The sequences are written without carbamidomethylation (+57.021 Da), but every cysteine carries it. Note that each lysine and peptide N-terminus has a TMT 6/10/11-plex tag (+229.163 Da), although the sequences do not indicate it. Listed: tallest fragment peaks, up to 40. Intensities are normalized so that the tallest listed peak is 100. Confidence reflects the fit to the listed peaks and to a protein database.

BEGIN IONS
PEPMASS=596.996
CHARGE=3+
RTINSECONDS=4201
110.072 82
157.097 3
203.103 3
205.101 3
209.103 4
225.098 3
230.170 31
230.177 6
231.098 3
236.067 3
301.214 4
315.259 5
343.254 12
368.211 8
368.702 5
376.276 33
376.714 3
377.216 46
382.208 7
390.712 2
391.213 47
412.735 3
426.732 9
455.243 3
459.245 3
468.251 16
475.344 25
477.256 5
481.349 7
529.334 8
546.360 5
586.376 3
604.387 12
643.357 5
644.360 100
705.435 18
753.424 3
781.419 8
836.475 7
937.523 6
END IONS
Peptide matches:
- LWDHATMTEVK: 0.99
PTMs: only the fixed ones
Molecular formula: C75[13C]8H131N17[15N]2O22S
Matched intensity: 80%
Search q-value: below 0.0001
Protein: Serine-threonine kinase receptor-associated protein (STRAP, Q9Y3F4)
Neutral mass: 1787.966 Da
Stretches of unproven order: none
Fragment annotation:
376.276  y1
475.344  y2
604.387  y3
705.435  y4
836.475  y5
937.523  y6
343.254  b1
529.334  b2
644.360  b3
781.419  b4
391.213  b4(2+)
426.732  b5(2+)
477.256  b6(2+)
586.376  y3-18
382.208  b4-18(2+)
468.251  b6-18(2+)
315.259  a1
753.424  a4
203.103  TE-28 internal
209.103  HA internal
231.098  TE internal
110.072  imm. H
230.170  cleaved tag

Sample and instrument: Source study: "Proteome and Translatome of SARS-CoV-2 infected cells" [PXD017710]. Species: Homo sapiens. Recorded for this sample: run type: fraction series; material: cells; fraction: 7. For digestion, trypsin was used. Setup: Q Exactive HF, HCD.